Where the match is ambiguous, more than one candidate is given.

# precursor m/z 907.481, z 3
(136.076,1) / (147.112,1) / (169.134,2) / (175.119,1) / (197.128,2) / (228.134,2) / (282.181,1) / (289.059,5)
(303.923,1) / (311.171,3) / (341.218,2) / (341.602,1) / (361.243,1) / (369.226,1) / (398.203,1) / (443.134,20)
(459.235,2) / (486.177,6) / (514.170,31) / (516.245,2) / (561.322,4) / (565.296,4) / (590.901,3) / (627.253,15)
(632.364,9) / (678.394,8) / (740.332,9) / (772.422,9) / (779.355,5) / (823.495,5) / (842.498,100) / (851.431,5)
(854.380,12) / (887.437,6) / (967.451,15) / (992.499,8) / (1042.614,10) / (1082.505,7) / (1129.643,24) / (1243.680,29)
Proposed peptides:
#1 HC[Trioxidation]PGAILNIISNPVNSTVPIAAETLK (confidence 90%)
PTMs: trioxidation on C2
Molecular formula: C118H198N32O39S
Explained intensity: 77%
Measured neutral mass: 2719.421 Da
Order not shown by the fragments: H1-C2, P3-G4, I9-V14, T17-V18, P19-I20, A22-E23, T24-L25
Peak identities:
(136.076,1) "?" / (147.112,1) "y1" / (169.134,2) "internal PV-CO" / (175.119,1) "?" / (197.128,2) "internal PV" / (228.134,2) "internal LN" / (282.181,1) "internal PIA" / (289.059,5) "b2"
(303.923,1) "?" / (311.171,3) "internal NPV" / (341.218,2) "internal ILN" / (341.602,1) "?" / (361.243,1) "y3" / (369.226,1) "?" / (398.203,1) "internal SNPV" / (443.134,20) "b4"
(459.235,2) "?" / (486.177,6) "a5" / (514.170,31) "b5" / (516.245,2) "?" / (561.322,4) "y5" / (565.296,4) "?" / (590.901,3) "?" / (627.253,15) "b6"
(632.364,9) "y6" / (678.394,8) "?" / (740.332,9) "b7" / (772.422,9) "?" / (779.355,5) "?" / (823.495,5) "?" / (842.498,100) "y8" / (851.431,5) "?"
(854.380,12) "b8" / (887.437,6) "?" / (967.451,15) "?" / (992.499,8) "?" / (1042.614,10) "y10" / (1082.505,7) "?" / (1129.643,24) "y11" / (1243.680,29) "y12"

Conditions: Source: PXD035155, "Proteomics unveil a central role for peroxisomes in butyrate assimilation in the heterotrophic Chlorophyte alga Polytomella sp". Sample source (organism): Polytomella sp. SAG 198.80. Conditions of this sample: strain: SAG 198.80; material: cells; medium: HBP medium with butyrate (1 gC/L); time: exponential growth phase. Digestion was done with trypsin. Tandem mass spectra were obtained on Q Exactive HF.